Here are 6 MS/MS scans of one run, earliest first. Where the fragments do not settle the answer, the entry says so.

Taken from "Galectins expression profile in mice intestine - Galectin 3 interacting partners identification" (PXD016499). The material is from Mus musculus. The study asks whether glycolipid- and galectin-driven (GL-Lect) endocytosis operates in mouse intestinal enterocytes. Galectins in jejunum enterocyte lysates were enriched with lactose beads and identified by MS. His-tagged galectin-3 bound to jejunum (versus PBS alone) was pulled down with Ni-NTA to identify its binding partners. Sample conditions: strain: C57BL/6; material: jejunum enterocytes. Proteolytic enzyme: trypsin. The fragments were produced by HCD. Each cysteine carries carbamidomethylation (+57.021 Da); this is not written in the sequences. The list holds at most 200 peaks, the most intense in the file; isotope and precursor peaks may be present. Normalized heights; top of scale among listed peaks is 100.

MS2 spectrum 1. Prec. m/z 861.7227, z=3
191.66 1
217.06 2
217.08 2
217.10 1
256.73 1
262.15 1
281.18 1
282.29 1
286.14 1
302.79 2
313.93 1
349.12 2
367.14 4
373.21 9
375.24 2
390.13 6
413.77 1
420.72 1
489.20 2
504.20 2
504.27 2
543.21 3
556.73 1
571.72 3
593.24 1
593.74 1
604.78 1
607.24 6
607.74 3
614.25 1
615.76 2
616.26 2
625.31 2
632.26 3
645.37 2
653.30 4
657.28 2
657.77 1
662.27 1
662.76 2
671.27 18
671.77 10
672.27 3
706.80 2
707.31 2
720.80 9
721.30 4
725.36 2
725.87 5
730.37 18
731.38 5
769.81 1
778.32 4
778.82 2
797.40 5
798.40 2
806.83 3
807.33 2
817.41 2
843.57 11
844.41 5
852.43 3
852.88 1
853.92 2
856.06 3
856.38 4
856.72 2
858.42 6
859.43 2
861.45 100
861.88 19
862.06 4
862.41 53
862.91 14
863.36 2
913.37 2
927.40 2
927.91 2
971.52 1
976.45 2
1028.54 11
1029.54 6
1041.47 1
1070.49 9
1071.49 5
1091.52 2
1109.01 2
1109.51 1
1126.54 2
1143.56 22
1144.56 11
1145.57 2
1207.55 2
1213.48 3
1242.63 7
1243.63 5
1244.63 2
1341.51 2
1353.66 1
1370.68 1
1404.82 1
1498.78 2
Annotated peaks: y2 262.15, y3 375.24, y4 504.27, y6 730.37, y7 858.42, y8 971.52, y9 1028.54, y10 1143.56, y11 1242.63, y12 1370.68, y14 1498.78, y19^2+ 976.45, y21^2+ 1109.01, b3 367.14, b4 504.20, b5 632.26, b8 913.37, b10^2+ 543.21, b11^2+ 571.72, b12 1213.48, b12^2+ 607.24, b13 1341.51, b13^2+ 671.27, b14^2+ 720.80, b15^2+ 778.32, b16^2+ 806.83, b17^2+ 863.36, b18^2+ 927.40, y7-18^2+ 420.72, y10-17 1126.54, y12-17 1353.66, b3-18 349.12, b5-18 614.25, b13-18^2+ 662.27, b13-17^2+ 662.76, b15-17^2+ 769.81, prec-17^3+ 856.06, int(N[+0.9840]GI) 286.14, b12^2+ isotope 607.74, b13^2+ isotope 671.77, b13^2+ 2nd isotope 672.27, b14^2+ isotope 721.30, y6 isotope 731.38, b15^2+ isotope 778.82, b16^2+ isotope 807.33, y7 isotope 859.43, b18^2+ isotope 927.91, y9 isotope 1029.54, y21^2+ isotope 1109.51, y10 isotope 1144.56, y10 2nd isotope 1145.57, y11 isotope 1243.63, y11 2nd isotope 1244.63
Candidate sequences:
* DNHHQGSHGDGAQVN[+0.9840]GIQPEEISR 99%
Mods: deamidation on N15; Monoisotopic mass: 2582.1494 Da; Explained intensity: 41%; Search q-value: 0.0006; Protein's organism: Mus musculus

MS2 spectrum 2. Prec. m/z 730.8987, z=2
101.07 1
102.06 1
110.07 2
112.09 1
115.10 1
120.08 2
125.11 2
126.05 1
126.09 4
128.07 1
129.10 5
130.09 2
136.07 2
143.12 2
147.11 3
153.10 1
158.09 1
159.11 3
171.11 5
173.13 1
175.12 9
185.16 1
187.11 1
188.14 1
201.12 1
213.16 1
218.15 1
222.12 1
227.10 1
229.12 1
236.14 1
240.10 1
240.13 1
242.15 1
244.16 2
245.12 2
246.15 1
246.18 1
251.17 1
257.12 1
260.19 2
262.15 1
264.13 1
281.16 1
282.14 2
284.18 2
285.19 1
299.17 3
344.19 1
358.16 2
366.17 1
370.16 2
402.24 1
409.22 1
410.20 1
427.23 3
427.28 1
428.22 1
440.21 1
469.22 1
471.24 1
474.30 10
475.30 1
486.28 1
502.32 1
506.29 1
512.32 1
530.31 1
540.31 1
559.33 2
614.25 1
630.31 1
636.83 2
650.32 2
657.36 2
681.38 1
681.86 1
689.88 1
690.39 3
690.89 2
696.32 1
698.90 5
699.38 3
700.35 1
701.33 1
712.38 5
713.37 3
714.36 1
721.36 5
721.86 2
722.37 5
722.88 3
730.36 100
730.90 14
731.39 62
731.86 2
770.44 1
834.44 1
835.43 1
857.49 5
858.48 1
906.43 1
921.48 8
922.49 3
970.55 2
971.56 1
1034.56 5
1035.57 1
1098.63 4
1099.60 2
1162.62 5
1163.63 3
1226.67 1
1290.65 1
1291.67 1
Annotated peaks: y1 175.12, y6 721.36, y7 834.44, y8 921.48, y9 1034.56, y10 1162.62, b1 171.11, b2 299.17, b3 427.23, b4 540.31, y1-17 158.09, y8-64 857.49, y10-64 1098.63, b2-18 281.16, b2-17 282.14, b3-18 409.22, b3-17 410.20, a1 143.12, a4 512.32, prec-64^2+ 698.90, prec^2+ 730.90, imm Q 101.07, imm R-17 112.09, y8 isotope 922.49, y9 isotope 1035.57, y10 isotope 1163.63
Candidate sequences:
* [+42.0106]-KQQISLATQM[+15.9949]VR 75%

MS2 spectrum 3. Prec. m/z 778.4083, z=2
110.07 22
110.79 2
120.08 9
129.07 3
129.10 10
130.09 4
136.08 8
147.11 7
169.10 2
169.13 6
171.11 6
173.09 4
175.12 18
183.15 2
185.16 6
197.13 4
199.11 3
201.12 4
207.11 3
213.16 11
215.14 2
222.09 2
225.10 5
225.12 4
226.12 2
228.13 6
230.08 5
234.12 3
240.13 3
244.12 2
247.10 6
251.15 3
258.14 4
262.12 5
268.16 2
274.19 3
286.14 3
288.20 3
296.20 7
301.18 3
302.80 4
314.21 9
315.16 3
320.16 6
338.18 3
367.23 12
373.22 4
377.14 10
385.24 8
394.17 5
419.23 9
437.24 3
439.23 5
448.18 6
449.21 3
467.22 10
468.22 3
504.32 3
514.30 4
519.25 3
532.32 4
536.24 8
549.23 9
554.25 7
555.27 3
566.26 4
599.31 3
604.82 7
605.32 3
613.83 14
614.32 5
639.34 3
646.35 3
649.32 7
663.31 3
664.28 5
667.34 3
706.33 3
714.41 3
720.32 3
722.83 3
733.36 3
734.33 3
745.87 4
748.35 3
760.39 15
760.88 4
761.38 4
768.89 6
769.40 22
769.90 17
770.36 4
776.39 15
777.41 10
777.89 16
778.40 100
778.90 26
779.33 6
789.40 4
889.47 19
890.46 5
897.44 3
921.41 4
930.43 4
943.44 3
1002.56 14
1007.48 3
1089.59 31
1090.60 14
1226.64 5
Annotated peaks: y1 175.12, y2 274.19, y7 776.39, y8 889.47, y9 1002.56, y10 1089.59, y11 1226.64, y11^2+ 613.83, b4 467.22, b5 554.25, b6 667.34, y11-18^2+ 604.82, b4-18 449.21, b5-18 536.24, a4 439.23, prec-18^2+ 769.40, int(SII-18) 296.20, int(SII) 314.21, int(ISN) 315.16, int(SLH) 338.18, imm H 110.07, b4 isotope 468.22, y11-18^2+ isotope 605.32, prec-18^2+ isotope 769.90
Candidate sequences:
* ESLHSIISNTEAVR 99%
Mods: none; Monoisotopic mass: 1554.8002 Da; Explained intensity: 32%; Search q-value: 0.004; Protein's organism: Mus musculus; Specificity: one end was not made by the enzyme

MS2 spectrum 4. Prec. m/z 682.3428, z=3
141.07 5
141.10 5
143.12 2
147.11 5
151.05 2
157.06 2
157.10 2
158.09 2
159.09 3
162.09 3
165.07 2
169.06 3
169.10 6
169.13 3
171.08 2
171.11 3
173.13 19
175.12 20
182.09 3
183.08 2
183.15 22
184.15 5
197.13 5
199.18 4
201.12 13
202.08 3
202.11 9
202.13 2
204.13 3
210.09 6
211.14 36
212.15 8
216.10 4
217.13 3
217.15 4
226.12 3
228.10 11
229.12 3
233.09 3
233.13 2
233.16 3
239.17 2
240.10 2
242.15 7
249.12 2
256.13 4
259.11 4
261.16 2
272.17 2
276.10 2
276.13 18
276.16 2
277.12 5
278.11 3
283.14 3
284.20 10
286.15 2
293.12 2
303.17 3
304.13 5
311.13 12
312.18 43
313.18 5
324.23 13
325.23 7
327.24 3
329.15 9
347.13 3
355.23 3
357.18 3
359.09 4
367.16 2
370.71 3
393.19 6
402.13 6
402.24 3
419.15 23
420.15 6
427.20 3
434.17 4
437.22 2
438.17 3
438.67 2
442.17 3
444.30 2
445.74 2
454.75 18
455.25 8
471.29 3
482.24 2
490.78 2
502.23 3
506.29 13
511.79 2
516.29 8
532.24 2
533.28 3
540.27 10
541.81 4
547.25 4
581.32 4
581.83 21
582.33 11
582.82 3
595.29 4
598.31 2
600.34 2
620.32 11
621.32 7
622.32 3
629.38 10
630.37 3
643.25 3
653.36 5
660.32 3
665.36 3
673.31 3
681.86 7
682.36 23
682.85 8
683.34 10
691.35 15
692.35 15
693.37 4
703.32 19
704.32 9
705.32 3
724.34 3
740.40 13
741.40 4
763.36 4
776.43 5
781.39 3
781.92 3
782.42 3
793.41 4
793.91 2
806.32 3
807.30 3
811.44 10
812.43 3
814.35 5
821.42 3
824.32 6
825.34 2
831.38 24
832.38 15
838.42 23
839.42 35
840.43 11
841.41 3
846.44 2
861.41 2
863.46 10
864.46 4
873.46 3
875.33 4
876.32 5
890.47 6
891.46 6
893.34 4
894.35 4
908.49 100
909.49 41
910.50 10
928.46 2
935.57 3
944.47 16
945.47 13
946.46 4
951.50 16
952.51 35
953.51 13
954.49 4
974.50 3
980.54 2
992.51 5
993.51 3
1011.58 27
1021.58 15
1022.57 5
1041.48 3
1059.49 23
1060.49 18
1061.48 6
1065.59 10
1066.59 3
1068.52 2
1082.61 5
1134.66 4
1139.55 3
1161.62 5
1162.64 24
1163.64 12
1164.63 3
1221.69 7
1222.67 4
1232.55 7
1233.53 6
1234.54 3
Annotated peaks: y1 175.12, y2 312.18, y3 427.20, y5 653.36, y6 740.40, y6^2+ 370.71, y7 811.44, y8 908.49, y8^2+ 454.75, y9 1021.58, y10 1134.66, y11 1221.69, y14^2+ 793.41, b2 228.10, b3 329.15, b7 824.32, y1-17 158.09, y8-18^2+ 445.74, y13-17^2+ 741.40, b2-18 210.09, b3-18 311.13, b4-18 442.17, b6-18 643.25, b7-18 806.32, b7-17 807.30, b8-18 893.34, int(PAS) 256.13, int(LLP) 324.23, int(NTMS) 434.17, y2 isotope 313.18, y8^2+ isotope 455.25, y14^2+ isotope 793.91, y8 isotope 909.49, y8 2nd isotope 910.50
Candidate sequences:
* [+42.0106]-ANTMSNYSLLPASLLDHR 80%

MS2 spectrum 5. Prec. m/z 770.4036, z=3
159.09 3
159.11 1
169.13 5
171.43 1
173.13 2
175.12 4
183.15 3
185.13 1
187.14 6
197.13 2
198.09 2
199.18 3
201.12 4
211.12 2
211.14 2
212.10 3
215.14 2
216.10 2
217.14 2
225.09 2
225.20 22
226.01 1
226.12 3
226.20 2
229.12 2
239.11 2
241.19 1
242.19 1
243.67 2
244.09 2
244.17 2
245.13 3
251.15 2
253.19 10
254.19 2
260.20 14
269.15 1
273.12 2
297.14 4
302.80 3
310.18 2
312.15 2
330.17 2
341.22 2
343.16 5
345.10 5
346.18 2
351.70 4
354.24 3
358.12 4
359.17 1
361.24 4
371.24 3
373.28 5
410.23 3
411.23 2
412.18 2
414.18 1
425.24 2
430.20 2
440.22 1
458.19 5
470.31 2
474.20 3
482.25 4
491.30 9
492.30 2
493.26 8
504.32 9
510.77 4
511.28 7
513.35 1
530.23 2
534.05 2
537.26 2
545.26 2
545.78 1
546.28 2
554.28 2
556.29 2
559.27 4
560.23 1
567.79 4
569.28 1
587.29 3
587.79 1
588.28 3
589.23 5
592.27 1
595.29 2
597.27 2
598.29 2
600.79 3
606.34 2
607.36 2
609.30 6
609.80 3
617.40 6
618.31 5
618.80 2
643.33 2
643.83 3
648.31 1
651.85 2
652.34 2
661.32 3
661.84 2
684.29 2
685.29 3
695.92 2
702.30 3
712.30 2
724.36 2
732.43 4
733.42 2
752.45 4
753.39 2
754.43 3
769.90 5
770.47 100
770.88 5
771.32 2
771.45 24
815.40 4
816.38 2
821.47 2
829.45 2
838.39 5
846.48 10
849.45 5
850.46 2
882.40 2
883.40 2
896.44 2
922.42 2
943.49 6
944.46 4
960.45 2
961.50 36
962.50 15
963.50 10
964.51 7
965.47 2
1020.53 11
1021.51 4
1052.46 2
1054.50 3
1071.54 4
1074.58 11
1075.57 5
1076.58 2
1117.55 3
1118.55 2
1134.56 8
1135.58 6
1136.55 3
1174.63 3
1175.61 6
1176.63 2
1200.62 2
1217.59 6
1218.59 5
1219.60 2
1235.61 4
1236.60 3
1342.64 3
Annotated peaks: y2 260.20, y3 373.28, y3^2+ 187.14, y4 504.32, y5 617.40, y6 732.43, y7 846.48, y8 961.50, y9 1074.58, y10 1175.61, b2 253.19, b3 354.24, b4 491.30, b6^2+ 351.70, b7 849.45, b7^2+ 425.24, b8^2+ 482.25, b9 1020.53, b9^2+ 510.77, b10 1134.56, b10^2+ 567.79, b11 1235.61, b11^2+ 618.31, y2-18 242.19, y7-17 829.45, y8-18 943.49, y8-17 944.46, b10-17 1117.55, b10-17^2+ 559.27, b11-18 1217.59, b11-18^2+ 609.30, b15-17^2+ 838.39, b17-17^2+ 960.45, a2 225.20, a7 821.47, int(IT-18) 197.13, int(NT-18) 198.09, int(LD-28) 201.12, int(PN) 212.10, int(IT) 215.14, int(NT) 216.10, int(IM-28) 217.14, int(LD) 229.12, int(TH) 239.11, int(IM) 245.13, int(GNT) 273.12, int(TLD-18) 312.15, int(TLD) 330.17, int(LDN) 343.16, int(DND) 345.10, int(PNF) 359.17, int(LDND) 458.19, int(NDIM) 474.20, int(PNFNG) 530.23, a2 isotope 226.20, b2 isotope 254.19, b4 isotope 492.30, b11-18^2+ isotope 609.80, y6 isotope 733.42, b7 isotope 850.46, y8 isotope 962.50, y8 2nd isotope 963.50, y8 3rd isotope 964.51, b10-17 isotope 1118.55, b11-18 isotope 1218.59, b11-18 2nd isotope 1219.60
Candidate sequences:
* [+26.0157]-IITHPNFNGNTLDNDIMLIK 75%

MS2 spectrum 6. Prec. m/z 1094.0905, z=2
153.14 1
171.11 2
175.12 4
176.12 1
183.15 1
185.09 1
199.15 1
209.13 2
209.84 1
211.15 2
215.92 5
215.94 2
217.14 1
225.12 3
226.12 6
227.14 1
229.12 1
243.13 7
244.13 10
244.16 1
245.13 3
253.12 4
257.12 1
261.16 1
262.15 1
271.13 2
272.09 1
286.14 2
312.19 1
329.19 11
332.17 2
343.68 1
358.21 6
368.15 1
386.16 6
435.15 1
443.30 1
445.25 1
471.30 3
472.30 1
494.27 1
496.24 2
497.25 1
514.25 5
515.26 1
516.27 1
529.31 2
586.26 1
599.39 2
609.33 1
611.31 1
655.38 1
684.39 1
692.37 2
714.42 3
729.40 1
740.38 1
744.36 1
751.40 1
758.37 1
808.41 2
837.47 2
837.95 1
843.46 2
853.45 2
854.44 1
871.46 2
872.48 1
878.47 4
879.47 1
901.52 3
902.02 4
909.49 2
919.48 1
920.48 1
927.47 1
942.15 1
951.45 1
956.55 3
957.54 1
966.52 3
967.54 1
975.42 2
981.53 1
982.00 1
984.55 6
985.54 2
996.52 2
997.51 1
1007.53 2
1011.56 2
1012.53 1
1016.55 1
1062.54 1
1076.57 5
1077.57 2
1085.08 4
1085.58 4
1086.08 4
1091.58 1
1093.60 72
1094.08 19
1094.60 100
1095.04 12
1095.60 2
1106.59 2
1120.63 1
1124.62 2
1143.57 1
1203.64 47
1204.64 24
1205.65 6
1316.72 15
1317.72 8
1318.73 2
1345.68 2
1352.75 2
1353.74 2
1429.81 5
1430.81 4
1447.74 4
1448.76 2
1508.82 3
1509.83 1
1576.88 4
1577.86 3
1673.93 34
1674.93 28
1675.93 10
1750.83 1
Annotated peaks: y1 175.12, y3 329.19, y5 529.31, y6 692.37, y8 878.47, y9 1007.53, y10 1106.59, y11 1203.64, y12 1316.72, y13 1429.81, y14 1576.88, y15 1673.93, y15^2+ 837.47, y16^2+ 901.52, b2 271.13, b3 386.16, b4 514.25, b5 611.31, b6 758.37, b7 871.46, b8 984.55, b2-18 253.12, b3-18 368.15, b4-18 496.24, b7-18 853.45, b7-17 854.44, b8-18 966.52, a2 243.13, a8 956.55, prec-18^2+ 1085.08, int(LP-28) 183.15, int(LP) 211.15, int(PF-28) 217.14, int(LD) 229.12, int(DK) 244.13, int(PF) 245.13, int(PFL) 358.21, int(PFLL) 471.30, y1 isotope 176.12, int(PFLL) isotope 472.30, b4-18 isotope 497.25, y8 isotope 879.47, y16^2+ isotope 902.02, b8 isotope 985.54, prec-18^2+ isotope 1085.58, prec-18^2+ 2nd isotope 1086.08, y11 isotope 1204.64, y11 2nd isotope 1205.65, y12 isotope 1317.72, y12 2nd isotope 1318.73, y13 isotope 1430.81, y15 isotope 1674.93, y15 2nd isotope 1675.93
Candidate sequences:
* [+42.0106]-DLDKPFLLPVESVYSIPGR 70%